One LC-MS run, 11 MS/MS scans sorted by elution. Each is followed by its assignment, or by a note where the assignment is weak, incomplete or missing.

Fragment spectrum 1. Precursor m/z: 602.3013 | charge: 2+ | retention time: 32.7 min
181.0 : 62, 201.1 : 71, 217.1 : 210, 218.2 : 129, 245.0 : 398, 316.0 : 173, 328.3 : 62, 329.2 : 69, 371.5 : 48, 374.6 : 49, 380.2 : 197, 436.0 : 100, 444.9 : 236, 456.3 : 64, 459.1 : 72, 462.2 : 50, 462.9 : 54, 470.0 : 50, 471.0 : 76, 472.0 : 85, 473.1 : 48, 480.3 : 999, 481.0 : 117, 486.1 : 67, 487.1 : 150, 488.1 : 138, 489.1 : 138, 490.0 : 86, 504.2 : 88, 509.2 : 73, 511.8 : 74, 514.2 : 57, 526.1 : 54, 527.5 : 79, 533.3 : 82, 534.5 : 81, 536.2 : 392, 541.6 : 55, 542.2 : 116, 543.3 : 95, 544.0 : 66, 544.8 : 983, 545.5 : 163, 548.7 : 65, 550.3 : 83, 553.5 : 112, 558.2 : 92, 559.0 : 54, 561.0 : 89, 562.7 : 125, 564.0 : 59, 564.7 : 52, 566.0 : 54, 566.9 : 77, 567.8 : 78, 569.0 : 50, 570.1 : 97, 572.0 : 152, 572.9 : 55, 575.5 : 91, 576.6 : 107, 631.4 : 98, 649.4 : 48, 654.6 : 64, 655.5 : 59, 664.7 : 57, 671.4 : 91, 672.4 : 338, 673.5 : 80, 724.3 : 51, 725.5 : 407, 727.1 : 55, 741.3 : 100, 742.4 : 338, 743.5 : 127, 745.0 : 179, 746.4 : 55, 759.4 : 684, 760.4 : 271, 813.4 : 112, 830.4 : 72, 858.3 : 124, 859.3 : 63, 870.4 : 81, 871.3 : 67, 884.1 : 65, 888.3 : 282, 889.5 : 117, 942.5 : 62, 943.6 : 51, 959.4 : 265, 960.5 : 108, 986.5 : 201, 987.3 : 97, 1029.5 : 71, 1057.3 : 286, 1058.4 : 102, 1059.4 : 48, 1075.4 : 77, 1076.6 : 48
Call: DEAESGRIQAK - 99%
Modifications: none; Bonds covered: 9 of 10; Source protein: Probable heat shock protein ssa2 (ssa2, O59855); Peptide ends: one end was not made by the enzyme
Marked peaks: y4 = 459.1, y6 +GR = 672.4, y7 +S = 759.4, y7(2+) = 380.2, y8 +E = 888.3, y9 +A = 959.4, y9(2+) = 480.3, y10(2+) +E = 544.8, b2 +DE = 245.0, b3 +A = 316.0, b7 = 745.0, b8 +I = 858.3, b9 +Q = 986.5, b10 +A = 1057.3, y2-NH3 = 201.1, y7-H2O = 741.3, y8-H2O = 870.4, b7-H2O = 727.1, a2 = 217.1, b4 or y8(2+) = 444.9, y6 M+1 = 673.5, y7 M+1 = 760.4, b8 M+1 = 859.3, y9 M+1 = 960.5, b9 M+1 = 987.3, b10 M+1 = 1058.4

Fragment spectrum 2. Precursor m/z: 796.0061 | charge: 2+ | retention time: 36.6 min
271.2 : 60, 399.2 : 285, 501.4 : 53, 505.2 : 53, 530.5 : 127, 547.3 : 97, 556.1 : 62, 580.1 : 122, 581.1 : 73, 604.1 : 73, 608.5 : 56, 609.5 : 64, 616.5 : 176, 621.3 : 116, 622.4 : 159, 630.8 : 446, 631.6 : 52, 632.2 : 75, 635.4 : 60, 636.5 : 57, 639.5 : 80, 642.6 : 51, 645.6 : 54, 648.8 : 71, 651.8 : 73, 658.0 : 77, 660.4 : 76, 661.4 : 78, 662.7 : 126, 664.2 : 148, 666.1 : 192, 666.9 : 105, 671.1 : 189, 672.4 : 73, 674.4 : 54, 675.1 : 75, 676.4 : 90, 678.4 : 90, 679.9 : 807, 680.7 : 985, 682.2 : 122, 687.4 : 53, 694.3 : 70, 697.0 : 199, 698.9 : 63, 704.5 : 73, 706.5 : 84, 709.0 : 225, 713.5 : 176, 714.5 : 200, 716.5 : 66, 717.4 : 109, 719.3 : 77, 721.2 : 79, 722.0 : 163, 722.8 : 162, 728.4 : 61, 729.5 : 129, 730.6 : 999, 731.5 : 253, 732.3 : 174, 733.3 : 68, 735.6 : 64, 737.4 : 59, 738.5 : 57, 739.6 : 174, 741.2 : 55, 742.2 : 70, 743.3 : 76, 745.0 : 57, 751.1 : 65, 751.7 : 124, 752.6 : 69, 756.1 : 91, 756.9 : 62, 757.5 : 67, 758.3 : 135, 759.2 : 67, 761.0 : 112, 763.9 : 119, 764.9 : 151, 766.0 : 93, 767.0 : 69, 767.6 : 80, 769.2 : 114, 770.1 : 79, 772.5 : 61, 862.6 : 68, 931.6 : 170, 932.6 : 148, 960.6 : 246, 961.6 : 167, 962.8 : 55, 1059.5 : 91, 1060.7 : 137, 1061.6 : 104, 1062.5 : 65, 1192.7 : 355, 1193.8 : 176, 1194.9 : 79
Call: KAAKPKAVHKSLVTL - 50% / RVLYKAKSSLLVTL - 50%
Different peptides fit this precursor.
Marked peaks, taking the likeliest candidate: y6 = 660.4, y11 = 1192.7, b3 +KAA = 271.2, b4 +K = 399.2, b9 = 931.6, b10 +K = 1059.5, b12(2+) +SL = 630.8, b13(2+) +V = 679.9, b14(2+) +T = 730.6, b7-NH3 = 678.4, y11 M+1 = 1193.8

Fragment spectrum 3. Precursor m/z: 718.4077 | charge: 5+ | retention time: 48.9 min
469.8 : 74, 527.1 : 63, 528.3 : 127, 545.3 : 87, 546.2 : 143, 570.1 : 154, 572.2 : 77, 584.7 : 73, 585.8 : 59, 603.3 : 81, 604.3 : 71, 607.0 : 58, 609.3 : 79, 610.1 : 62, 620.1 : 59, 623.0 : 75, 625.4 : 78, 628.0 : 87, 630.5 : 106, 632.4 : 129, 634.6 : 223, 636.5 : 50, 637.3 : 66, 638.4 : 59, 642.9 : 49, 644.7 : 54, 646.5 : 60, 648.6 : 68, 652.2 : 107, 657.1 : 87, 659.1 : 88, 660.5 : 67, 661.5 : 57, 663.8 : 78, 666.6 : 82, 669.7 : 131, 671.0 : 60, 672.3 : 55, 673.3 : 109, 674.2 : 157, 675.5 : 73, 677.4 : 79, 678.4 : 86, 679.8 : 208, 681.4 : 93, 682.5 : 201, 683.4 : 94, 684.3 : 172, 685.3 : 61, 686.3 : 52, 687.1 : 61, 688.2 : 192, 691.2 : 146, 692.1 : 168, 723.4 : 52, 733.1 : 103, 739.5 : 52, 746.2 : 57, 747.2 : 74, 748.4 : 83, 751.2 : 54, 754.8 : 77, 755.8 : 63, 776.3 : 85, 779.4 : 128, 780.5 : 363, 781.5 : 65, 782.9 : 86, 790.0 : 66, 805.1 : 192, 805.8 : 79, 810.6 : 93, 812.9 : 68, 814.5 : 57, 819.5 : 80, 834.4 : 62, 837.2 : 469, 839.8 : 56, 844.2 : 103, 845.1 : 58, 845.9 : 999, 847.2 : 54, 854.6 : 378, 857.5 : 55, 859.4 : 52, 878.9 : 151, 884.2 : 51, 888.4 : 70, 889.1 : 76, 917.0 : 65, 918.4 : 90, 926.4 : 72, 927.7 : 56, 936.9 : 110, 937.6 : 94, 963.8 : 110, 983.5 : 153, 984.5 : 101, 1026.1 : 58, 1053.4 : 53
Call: DKKKAQPEKPVTSVSKEPKQKNKGFFSSLLGR with an M+1 precursor - 98%
Modifications: none; Bonds covered: 7 of 31; Source protein: Signal recognition particle subunit srp68 (srp68, O74436)
Marked peaks: y5 = 545.3, y6 +S = 632.4, y7 +F = 779.4, y8 +F = 926.4, y9 +G = 983.5, y21(3+) = 780.5, y23(3+) +PV = 845.9, y5-NH3 = 528.3, b6-H2O = 681.4, y9 M+1 = 984.5

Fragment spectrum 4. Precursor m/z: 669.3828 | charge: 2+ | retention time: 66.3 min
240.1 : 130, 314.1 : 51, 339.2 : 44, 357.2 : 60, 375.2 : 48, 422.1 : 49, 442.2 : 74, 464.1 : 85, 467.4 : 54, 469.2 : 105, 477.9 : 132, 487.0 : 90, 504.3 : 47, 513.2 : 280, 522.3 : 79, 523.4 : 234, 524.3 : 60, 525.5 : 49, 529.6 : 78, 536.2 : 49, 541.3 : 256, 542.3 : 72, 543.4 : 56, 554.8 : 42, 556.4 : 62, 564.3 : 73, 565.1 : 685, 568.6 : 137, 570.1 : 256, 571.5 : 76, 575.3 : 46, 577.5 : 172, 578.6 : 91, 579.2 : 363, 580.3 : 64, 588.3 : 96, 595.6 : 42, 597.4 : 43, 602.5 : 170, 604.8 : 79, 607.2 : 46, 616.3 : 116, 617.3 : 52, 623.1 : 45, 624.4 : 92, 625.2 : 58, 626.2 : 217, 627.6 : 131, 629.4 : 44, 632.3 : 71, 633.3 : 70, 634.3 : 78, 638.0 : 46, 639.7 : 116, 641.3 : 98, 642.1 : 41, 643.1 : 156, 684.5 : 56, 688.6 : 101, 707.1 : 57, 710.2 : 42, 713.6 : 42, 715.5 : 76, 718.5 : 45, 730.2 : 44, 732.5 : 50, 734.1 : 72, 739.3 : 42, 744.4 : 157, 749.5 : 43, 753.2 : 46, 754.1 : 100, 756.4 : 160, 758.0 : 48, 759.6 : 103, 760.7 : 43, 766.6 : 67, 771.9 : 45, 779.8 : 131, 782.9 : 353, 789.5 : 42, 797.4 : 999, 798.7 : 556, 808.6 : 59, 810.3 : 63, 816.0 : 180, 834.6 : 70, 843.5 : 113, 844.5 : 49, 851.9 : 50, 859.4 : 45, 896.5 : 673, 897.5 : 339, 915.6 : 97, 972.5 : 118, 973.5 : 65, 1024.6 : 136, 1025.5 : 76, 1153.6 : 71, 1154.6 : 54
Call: AIQ[Deamidated]KVFARQIY - 99%
Modifications: deamidation on Q3; Bonds covered: 6 of 10; Source protein: Enolase 1-1 (eno101, P40370)
Marked peaks: y4 = 579.2, y6 +FA = 797.4, y7 +V = 896.5, y8 +K = 1024.6, y9 +Q[Deamidated] = 1153.6, y9(2+) = 577.5, b3 +AIQ[Deamidated] = 314.1, b4 +K = 442.2, b5 +V = 541.3, b7 +FA = 759.6, b8 +R = 915.6, b5-H2O = 523.4, b5 M+1 = 542.3, y4 M+1 = 580.3, b7 M+1 = 760.7, y7 M+1 = 897.5, y9 M+1 = 1154.6

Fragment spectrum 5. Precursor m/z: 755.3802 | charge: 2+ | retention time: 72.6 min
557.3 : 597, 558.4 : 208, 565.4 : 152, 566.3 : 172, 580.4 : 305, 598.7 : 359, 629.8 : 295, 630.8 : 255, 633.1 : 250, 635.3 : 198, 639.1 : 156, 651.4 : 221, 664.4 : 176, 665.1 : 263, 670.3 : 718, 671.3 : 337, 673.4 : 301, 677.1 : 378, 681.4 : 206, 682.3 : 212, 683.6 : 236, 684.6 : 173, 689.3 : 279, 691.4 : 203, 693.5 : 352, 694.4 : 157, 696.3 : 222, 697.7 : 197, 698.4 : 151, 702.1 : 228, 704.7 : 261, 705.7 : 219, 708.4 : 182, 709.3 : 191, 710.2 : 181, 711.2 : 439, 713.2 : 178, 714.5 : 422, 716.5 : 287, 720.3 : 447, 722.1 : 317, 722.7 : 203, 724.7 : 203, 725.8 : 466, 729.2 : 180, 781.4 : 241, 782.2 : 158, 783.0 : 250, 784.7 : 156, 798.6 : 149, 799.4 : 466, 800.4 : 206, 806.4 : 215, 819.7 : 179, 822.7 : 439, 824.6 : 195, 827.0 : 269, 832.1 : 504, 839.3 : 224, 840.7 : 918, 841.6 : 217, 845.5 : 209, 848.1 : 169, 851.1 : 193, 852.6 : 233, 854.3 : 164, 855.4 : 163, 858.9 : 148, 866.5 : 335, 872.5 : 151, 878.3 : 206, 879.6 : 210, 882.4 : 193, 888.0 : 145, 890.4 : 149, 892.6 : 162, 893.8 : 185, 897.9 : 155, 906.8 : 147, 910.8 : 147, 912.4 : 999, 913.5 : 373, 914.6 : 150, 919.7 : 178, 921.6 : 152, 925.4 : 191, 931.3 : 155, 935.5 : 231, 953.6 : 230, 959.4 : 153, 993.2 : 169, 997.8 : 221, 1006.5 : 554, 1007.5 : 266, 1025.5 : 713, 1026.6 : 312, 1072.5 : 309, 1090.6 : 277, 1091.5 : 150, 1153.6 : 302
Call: [Acetyl]-DAQKLLELHGESQ - 75%
Marked peaks: y5 = 557.3, y6 +L = 670.3, y7 +E = 799.4, y8 +L = 912.4, y9 +L = 1025.5, y10 +K = 1153.6, y12(2+) +AQ = 677.1, b8 = 953.6, b9 +H = 1090.6, b8-H2O = 935.5, y5 M+1 = 558.4, y6 M+1 = 671.3, y7 M+1 = 800.4, y8 M+1 = 913.5, y9 M+1 = 1026.6, b9 M+1 = 1091.5

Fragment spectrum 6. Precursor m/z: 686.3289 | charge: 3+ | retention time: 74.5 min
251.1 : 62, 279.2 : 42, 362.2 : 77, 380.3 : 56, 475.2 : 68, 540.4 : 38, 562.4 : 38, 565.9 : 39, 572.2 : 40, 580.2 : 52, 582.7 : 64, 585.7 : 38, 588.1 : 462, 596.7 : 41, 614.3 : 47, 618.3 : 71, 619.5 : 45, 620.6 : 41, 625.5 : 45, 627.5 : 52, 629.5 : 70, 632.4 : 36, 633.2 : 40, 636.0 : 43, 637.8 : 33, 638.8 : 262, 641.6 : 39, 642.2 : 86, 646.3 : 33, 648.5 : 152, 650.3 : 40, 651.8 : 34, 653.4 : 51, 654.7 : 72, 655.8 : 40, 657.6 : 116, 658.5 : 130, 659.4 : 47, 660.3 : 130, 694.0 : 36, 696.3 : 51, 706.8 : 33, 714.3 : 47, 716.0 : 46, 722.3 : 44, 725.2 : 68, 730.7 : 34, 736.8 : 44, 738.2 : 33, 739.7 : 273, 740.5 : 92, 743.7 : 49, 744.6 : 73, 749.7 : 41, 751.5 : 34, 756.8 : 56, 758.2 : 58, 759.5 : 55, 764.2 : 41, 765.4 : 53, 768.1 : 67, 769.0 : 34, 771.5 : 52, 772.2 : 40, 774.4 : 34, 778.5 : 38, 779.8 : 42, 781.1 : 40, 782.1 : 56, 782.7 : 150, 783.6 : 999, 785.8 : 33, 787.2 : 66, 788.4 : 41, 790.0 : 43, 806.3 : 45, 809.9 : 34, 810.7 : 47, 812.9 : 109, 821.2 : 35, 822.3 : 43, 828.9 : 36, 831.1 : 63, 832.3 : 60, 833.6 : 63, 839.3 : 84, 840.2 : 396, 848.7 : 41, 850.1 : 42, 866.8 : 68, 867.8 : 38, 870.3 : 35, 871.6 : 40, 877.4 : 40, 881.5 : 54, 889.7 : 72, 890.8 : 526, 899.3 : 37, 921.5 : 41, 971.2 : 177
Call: DYTLSSN[Deamidated]GPQSKC[Carbamidomethyl]IKC[Carbamidomethyl]VV - 80% / DYTLSSNGPQ[Deamidated]SKC[Carbamidomethyl]IKC[Carbamidomethyl]VV - 10%
The site of the modification is ambiguous.
Source protein: 2-isopropylmalate synthase (leu3, O59736)
Marked peaks, taking the likeliest candidate: y5 = 618.3, y11(2+) = 638.8, y13(2+) +SN[Deamidated] = 739.7, y14(2+) +S = 782.7, b2 +DY = 279.2, b5 +TLS = 580.2, b8 or y15(2+) = 839.3

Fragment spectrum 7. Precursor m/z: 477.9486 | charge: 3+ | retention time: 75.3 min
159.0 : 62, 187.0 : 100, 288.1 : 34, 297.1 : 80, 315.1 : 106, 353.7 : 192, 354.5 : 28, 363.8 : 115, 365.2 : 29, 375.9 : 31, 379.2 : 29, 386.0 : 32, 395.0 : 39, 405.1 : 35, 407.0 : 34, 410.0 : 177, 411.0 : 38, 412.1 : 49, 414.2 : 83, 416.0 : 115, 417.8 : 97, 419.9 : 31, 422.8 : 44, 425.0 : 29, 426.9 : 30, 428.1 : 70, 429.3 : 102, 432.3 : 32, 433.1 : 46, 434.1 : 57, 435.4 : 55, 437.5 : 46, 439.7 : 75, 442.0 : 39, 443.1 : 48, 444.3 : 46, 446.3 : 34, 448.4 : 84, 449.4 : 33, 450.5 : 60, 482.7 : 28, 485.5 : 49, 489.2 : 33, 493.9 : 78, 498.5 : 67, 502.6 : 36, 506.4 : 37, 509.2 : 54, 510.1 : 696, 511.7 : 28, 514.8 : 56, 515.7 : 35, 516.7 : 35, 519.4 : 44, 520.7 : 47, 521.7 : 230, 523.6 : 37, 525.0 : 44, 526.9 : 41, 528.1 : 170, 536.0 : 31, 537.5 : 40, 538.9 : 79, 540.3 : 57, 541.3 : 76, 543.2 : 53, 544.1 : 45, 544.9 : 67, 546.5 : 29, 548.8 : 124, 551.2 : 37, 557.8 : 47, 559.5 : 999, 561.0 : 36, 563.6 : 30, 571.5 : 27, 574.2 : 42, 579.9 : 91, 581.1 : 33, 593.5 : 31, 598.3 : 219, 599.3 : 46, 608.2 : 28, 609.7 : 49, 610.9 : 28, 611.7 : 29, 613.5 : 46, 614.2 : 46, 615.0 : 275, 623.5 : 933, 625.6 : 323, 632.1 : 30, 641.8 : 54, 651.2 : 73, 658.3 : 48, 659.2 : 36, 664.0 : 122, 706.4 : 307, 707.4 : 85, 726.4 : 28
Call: DAQVALKPVVHAAL - 99%
Modifications: none; Bonds covered: 6 of 13; Source protein: Phosphoglucomutase (SPBC32F12.10, O74374); Peptide ends: one end was not made by the enzyme
Marked peaks: y7 = 706.4, y7(2+) = 353.7, y8(2+) +K = 417.8, y11(2+) +VAL = 559.5, y12(2+) +Q = 623.5, y12(3+) = 416.0, b2 +DA = 187.0, b3 +Q = 315.1, b4 +V = 414.2, b6 +AL = 598.3, b7 +K = 726.4, b7(2+) = 363.8, b11(2+) = 579.9, y10(2+) or y5 = 510.1, b6 M+1 = 599.3, y7 M+1 = 707.4

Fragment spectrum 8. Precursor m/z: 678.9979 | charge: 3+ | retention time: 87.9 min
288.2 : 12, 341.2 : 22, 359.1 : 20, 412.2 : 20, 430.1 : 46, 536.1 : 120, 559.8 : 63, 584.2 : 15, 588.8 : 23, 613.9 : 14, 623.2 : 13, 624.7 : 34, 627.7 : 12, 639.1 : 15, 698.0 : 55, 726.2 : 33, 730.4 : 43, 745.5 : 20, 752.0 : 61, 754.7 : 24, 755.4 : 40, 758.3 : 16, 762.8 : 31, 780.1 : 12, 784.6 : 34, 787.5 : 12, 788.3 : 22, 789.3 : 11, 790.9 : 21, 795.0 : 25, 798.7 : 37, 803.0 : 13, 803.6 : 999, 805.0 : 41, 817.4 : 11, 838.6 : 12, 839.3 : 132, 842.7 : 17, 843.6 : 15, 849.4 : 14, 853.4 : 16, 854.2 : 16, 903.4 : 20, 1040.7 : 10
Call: DDGAAPGGFAPSFRGGFGRPV - 99%
Modifications: none; Bonds covered: 5 of 20; Source protein: Small ribosomal subunit protein eS10B (rps1002, O13614); Peptide ends: one end was not made by the enzyme
Marked peaks: y11(2+) = 588.8, y13(2+) +FA = 698.0, y16(2+) +PGG = 803.6, y16(3+) = 536.1, y17(2+) +A = 839.3, y17(3+) = 559.8, b4 = 359.1, b9 = 788.3, b4-H2O = 341.2, b5-H2O = 412.2, b9 M+1 = 789.3

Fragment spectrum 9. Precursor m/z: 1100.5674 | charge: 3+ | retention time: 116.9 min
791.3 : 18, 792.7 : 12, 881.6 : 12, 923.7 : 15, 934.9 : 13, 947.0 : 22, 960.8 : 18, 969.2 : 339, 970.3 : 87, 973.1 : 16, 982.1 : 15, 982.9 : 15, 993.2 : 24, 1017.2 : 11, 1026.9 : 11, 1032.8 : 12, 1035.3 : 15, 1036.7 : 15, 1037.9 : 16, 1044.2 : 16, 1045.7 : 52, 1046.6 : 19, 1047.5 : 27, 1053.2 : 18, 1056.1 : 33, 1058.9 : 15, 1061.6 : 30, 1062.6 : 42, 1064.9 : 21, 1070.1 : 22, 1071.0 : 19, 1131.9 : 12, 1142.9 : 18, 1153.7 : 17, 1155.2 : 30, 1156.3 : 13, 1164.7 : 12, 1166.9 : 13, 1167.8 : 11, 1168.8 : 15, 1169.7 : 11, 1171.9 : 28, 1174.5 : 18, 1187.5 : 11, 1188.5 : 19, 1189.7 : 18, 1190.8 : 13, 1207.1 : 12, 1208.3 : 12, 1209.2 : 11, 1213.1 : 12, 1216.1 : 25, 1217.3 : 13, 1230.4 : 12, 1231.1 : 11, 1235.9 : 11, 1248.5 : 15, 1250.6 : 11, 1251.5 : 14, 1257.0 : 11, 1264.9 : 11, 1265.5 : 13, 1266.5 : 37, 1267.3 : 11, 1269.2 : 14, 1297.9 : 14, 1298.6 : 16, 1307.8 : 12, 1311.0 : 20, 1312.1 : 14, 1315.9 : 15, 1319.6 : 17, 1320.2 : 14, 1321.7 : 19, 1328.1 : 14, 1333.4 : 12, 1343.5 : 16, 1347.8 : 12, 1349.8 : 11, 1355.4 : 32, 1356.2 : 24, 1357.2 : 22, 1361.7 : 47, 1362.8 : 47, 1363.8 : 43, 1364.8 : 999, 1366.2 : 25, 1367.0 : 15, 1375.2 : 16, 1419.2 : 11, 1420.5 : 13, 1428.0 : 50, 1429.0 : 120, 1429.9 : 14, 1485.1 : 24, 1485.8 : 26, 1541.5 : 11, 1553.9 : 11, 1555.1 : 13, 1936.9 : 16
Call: DTLLKPVAMYNDPFRRGDNILVLAAC[Carbamidomethyl]YTA with an M+2 precursor - 90% / DTLLKPVAMYNDPFRRGDN[Deamidated]ILVLAAC[Carbamidomethyl]YTA with an M+1 precursor - 10%
A deamidated peptide is hard to tell from a heavier isotope of the unmodified one.
Modifications: carbamidomethylation on C26; Bonds covered: 5 of 28; Source protein: Glutamine synthetase (gln1, Q09179)
Marked peaks, taking the likeliest candidate: y17(2+) = 969.2, y22(2+) = 1266.5, y26(2+) = 1485.1, y28(3+) +TL = 1061.6, b12 = 1361.7, b18(2+) = 1045.7, y13-H2O = 1362.8, y24-H2O(2+) = 1355.4, y13-H2O M+1 = 1363.8

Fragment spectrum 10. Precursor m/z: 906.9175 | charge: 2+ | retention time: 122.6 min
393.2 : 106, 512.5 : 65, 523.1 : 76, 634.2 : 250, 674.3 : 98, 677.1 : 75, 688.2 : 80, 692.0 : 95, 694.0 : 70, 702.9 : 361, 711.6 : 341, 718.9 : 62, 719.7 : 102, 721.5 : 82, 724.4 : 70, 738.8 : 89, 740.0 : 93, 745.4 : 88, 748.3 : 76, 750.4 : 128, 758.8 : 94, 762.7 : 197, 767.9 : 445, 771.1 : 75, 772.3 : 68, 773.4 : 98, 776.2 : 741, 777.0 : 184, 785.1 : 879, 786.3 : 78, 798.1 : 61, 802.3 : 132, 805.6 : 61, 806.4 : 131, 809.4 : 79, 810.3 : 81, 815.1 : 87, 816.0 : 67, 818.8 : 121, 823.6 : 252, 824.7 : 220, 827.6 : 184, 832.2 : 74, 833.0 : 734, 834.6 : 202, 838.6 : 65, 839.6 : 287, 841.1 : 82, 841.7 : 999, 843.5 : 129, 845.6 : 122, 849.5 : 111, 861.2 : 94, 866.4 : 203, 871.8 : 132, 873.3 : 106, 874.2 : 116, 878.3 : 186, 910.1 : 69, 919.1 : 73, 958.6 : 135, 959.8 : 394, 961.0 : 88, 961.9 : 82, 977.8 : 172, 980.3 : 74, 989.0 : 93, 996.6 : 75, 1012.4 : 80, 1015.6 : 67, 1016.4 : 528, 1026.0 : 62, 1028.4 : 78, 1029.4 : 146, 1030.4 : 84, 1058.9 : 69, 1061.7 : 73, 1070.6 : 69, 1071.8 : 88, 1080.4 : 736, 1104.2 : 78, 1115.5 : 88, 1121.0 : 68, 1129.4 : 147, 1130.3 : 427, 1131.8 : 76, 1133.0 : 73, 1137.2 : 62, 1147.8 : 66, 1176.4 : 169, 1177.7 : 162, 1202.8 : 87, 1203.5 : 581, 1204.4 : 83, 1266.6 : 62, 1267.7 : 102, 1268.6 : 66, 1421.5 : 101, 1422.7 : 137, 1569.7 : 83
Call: DAN[Deamidated]GNSNQRAFNMFIL - 55% / DANGN[Deamidated]SNQRAFNMFIL - 30% / DANGNSN[Deamidated]QRAFNMFIL - 5%
The site of the modification is ambiguous.
Source protein: Elongation factor 2 (eft201, O14460)
Marked peaks, taking the likeliest candidate: y4 = 523.1, y15(2+) = 849.5, b7 = 674.3, b8 +Q = 802.3, b10 +RA = 1029.4, b11 +F = 1176.4, b13 +NM = 1421.5, b13(2+) = 711.6, b14(2+) +F = 785.1, b15(2+) +I = 841.7, b10-NH3 = 1012.4, b10 M+1 = 1030.4

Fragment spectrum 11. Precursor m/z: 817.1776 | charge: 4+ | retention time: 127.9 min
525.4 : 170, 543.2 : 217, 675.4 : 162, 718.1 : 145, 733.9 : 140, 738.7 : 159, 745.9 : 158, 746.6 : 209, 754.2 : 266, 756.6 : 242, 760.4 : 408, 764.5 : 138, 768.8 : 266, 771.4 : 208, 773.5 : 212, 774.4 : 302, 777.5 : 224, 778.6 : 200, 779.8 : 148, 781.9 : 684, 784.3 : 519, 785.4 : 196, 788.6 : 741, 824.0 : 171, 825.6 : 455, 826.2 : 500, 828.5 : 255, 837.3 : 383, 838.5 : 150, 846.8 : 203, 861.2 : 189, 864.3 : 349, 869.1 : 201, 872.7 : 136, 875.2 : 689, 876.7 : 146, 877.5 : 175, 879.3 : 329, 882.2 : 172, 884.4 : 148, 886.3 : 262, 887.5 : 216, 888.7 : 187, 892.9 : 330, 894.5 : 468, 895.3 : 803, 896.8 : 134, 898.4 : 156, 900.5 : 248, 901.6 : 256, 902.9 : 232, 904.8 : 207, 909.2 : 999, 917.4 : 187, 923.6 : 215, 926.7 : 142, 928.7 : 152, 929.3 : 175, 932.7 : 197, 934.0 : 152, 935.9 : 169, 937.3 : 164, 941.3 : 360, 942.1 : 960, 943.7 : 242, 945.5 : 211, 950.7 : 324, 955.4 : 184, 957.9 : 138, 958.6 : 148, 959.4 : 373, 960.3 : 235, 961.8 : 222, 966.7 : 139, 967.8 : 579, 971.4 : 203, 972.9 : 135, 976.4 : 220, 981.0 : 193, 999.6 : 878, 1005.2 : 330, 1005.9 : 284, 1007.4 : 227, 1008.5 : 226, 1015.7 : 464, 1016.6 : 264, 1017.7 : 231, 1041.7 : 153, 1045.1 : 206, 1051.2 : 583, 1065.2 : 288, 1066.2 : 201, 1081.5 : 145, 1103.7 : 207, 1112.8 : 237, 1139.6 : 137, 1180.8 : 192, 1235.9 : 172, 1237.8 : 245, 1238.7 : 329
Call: DLSKVTFPTFVLEPKSMLERITNFMSHP with an M+1 precursor - 90%
Modifications: none; Bonds covered: 9 of 27; Source protein: Oxysterol-binding protein homolog C23B6.01c (SPCC23B6.01c, Q9UUA1)
Marked peaks: y15(2+) = 894.5, y16(2+) +E = 959.4, y17(2+) +L = 1015.7, y18(2+) +V = 1065.2, y21(2+) +PTF = 1237.8, y21(3+) = 825.6, y24(3+) +VTF = 941.3, b5 = 543.2, b16(2+) = 895.3, b26(3+) = 1005.2

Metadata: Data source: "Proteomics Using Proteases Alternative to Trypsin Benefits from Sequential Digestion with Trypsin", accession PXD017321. The sample was sourced from Schizosaccharomyces pombe OY26. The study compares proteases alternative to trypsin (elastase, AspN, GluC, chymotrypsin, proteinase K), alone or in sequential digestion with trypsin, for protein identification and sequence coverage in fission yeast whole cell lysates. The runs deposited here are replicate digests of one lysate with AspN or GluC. The sample: strain: oy26; material: whole cell lysate; extract: in-gel digest with AspN. Cleaved with Asp-N. Tandem mass spectra were obtained on LTQ Orbitrap Elite by means of CID fragmentation. Low-resolution MS/MS; allow 0.5 m/z on fragment masses.